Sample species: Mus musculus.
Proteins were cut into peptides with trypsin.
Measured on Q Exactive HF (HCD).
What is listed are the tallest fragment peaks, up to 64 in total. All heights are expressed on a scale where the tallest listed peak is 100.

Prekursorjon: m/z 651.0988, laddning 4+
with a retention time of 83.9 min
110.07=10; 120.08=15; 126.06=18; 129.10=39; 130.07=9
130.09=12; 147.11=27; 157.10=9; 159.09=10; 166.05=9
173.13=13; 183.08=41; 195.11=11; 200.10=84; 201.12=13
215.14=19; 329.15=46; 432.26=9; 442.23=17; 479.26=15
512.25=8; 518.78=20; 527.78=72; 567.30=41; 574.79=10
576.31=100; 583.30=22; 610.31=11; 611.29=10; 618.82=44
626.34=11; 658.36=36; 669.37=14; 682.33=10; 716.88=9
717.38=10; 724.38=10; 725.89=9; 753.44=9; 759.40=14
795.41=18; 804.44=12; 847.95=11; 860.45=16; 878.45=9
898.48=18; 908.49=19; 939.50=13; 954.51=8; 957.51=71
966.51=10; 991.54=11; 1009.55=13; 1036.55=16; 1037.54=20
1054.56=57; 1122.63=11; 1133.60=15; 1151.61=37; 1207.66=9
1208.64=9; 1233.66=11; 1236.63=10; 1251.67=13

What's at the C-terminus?
Lysine, i.e. K.

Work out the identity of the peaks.
147.11	y1
432.26	y3
658.36	y5
759.40	y6
860.45	y7
957.51	y8
479.26	y8^2
1054.56	y9
527.78	y9^2
1151.61	y10
576.31	y10^2
200.10	b2
329.15	b3
442.23	b4
583.30	b11^2
1236.63	b12
618.82	b12^2
725.89	b14^2
129.10	y1-H2O
130.09	y1-NH3
939.50	y8-H2O
1036.55	y9-H2O
518.78	y9-H2O^2
1133.60	y10-H2O
567.30	y10-H2O^2
183.08	b2-NH3
574.79	b11-NH3^2
610.31	b12-NH3^2
716.88	b14-H2O^2
717.38	b14-NH3^2
1208.64	a12
195.11	internal PP
215.14	internal LT
512.25	internal PEWV
159.09	immonium W

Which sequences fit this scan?
AQEILARDGPNALTPPPTTPEWVK [secure]

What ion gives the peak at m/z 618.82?
m/z 618.82 is identified as b12^2, representing the first 12 residues (AQEILARDGPNA), charge 2+.

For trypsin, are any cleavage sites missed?
1; cleavage was missed after R7.

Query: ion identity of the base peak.
Ion: y10^2. m/z: 576.31. Corresponds to the last 10 residues (PPPTTPEWVK), charge 2+.

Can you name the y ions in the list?
y1, y3, y5, y6, y7, y8, y9 and y10.